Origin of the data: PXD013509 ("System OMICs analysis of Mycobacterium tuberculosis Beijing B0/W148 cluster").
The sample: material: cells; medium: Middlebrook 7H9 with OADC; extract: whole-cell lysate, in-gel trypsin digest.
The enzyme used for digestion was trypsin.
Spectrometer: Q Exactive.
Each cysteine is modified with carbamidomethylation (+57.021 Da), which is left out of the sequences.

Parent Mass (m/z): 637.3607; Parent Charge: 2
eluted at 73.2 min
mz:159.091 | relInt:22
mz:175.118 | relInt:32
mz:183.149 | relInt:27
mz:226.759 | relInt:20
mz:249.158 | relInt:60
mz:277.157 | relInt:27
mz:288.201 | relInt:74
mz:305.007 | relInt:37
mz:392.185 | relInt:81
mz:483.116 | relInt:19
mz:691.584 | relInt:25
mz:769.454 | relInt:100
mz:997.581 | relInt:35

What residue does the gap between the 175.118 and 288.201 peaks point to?
Spacing 113.083 -> leucine or isoleucine (L/I), residue mass 113.084.

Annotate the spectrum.
175.118: y(1) | 288.201: y(2) | 769.454: y(7) | 997.581: y(9) | 277.157: b(2) | 392.185: b(3) | 249.158: a(2)

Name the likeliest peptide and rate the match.
LYDLPIVGDIR
Estimated probability: 99%
Not ruled out: none